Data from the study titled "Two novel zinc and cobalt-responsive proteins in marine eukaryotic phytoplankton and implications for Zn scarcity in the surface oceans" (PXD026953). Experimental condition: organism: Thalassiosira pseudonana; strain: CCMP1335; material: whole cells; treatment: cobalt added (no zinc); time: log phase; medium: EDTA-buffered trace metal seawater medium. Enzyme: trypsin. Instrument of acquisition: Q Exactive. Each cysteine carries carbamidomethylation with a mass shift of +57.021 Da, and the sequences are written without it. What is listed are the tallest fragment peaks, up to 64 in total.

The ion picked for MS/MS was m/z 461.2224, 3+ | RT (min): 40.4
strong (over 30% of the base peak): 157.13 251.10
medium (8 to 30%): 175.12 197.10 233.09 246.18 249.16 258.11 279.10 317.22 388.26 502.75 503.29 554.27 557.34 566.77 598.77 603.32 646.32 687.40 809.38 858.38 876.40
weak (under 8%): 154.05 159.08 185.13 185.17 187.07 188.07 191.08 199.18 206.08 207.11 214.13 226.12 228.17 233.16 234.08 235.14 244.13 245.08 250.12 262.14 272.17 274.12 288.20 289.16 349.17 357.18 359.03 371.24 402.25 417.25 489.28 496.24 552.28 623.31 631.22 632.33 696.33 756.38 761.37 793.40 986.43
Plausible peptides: {"DYVKDEEDAAVK": "99%"}
PTMs: none; Formula: C59H92N14O24; Matched intensity: 38%; Cleavages seen: 8 of 11; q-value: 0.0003; Measured neutral mass: 1380.645 Da; Order not fixed by the main ion series: D1-Y2, E7-D8, V11-K12
Explained peaks: 251.10 is a2; 876.40 is y8; 246.18 is y2; 388.26 is y4; 317.22 is y3; 258.11 is int(DAA); 858.38 is y8-H2O; 279.10 is b2; 502.75 is y9^2; 228.17 is y2-H2O; 761.37 is y7; 357.18 is int(DAAV); 552.28 is y10^2; 632.33 is y6